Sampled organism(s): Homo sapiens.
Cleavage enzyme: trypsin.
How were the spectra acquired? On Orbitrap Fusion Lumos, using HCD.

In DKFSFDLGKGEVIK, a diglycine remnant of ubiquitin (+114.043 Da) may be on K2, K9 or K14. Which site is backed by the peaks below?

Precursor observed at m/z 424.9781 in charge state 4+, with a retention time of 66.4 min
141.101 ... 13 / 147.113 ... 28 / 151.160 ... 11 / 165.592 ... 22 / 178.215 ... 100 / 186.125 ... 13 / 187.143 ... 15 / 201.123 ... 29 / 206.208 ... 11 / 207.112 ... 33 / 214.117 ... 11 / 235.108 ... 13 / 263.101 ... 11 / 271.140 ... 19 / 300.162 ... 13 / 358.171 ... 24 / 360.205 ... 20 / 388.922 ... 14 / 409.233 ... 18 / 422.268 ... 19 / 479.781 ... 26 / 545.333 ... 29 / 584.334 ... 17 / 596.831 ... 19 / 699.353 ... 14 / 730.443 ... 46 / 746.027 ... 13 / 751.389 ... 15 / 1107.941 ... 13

K2 is the site: DK(gg)FSFDLGKGEVIK. Fits K2, not K9: b2 at 358.171, y9 2+ at 479.781 and y7 at 730.443. Agreement with y1 at 147.113, y5 at 545.333 and y7 at 730.443 is found for K2 but not for K14.

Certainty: 0.99
Identified fragments:
ion	m/z
y7	730.443
y5	545.333
y1	147.113
y9 2+	479.781
b2	358.171
y11 2+	596.831
y8 2+	422.268